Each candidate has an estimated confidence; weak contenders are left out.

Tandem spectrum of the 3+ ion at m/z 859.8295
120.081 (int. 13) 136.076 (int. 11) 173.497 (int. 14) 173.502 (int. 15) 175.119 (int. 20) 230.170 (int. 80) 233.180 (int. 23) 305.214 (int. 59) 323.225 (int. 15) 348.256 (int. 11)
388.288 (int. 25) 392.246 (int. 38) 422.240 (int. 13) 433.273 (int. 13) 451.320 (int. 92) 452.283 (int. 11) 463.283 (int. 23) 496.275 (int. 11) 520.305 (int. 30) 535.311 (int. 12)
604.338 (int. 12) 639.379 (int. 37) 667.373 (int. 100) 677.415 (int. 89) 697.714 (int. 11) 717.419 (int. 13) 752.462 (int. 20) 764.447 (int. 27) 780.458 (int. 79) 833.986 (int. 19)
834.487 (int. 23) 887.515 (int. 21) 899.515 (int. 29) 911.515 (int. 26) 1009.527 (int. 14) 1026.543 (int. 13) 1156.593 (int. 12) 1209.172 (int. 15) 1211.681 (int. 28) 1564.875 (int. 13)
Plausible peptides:
1) (+304.21)-SAGFIPIK(+304.21)EDFSPEK(+304.21) | 99%
Modifications: a TMTpro tag on the N-terminus, a TMTpro tag on K8 and a TMTpro tag on K15
Calculated monoisotopic mass: 2576.4672 Da
Precursor mass error: -0.2 ppm
Intensity explained: 65%
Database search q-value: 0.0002
From protein: Microtubule-associated protein 1B (Map1b, P15205)
Species: Rattus norvegicus
Assignments: b4+ at 667.37 | y1+ at 451.32 | y3+ at 677.42 | b5+ at 780.46 | whole tag at 305.21 | b1+ at 392.25 | a4+ at 639.38 | b3+ at 520.31 | y10++ at 899.52 | y4+ at 764.45 | y5+ at 911.52 | b2+ at 463.28 | b10++ 13C at 834.49 | internal PIK(+304.21)ED at 887.52 | a5+ at 752.46 | b10++ at 833.99 | imm F at 120.08 | y6+ at 1026.54

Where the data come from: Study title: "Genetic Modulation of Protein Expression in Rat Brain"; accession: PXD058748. The specimen is from Rattus norvegicus. The digesting enzyme was trypsin. Fragmentation by HCD; spectra measured on Orbitrap Fusion.